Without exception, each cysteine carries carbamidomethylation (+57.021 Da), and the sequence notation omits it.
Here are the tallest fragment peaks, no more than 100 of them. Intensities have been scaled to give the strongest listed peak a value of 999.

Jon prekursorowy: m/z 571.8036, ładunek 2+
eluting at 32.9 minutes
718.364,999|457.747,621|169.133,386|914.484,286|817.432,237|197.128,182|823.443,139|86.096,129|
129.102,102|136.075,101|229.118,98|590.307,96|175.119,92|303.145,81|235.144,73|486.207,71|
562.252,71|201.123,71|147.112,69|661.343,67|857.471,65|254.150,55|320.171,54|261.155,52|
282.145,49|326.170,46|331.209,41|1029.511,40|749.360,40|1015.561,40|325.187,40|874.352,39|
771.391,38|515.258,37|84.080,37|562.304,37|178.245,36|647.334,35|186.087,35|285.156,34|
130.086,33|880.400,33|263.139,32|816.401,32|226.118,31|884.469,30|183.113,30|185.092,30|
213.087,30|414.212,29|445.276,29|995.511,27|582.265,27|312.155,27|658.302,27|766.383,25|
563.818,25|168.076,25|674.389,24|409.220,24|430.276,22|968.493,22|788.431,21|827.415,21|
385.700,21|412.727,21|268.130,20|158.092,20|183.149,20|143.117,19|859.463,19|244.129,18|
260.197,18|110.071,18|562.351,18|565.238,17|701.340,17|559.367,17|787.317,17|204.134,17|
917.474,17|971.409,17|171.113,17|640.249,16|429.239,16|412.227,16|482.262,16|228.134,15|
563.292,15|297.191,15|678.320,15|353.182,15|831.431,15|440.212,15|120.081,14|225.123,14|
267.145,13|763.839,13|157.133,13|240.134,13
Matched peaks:
y1	175.119
y3	331.209
y4	430.276
y5	590.307
y6	661.343
y7	718.364
y8	817.432
y8^2	409.220
y9	914.484
y9^2	457.747
y10	1029.511
y10^2	515.258
b2	229.118
b3	326.170
b5	482.262
b10	968.493
y1-NH3	158.092
y7-NH3	701.340
a2	201.123
precursor-NH3^2	563.292
int(PV-CO)	169.133
int(DP-CO)	185.092
int(PV)	197.128
int(DP)	213.087
int(VGA)	228.134
int(PVG)	254.150
int(DPV)	312.155
int(PVGA)	325.187
immonium L/I	86.096
Matches:
  IDPVGACVGVR, 99%
Calculated mass: 1141.5914 Da; Mass error: +1.1 ppm; Backbone bonds with an ion: 9 of 10; Protein: Transcription termination/antitermination protein NusA (nusA, A0A0H5AZ70); Protein positions: 254-264; Stretches of unproven order: G9-V10
Likely interfering peptide: QGVPLTLNDGK (2+, m/z 571.31): y1 147.112, b2 186.087, y2 204.134, b3 285.156, y6 647.334, y8 857.471, b10 995.511

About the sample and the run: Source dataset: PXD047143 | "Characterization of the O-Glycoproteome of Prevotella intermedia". Taxon: Prevotella intermedia ATCC 25611 = DSM 20706. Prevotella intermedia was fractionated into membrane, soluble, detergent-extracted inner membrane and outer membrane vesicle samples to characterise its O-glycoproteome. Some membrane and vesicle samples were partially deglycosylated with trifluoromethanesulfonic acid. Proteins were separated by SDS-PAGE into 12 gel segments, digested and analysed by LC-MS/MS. Sample conditions: strain: ATCC 25611. The digest was prepared with trypsin. Source instrument: Orbitrap Fusion Lumos.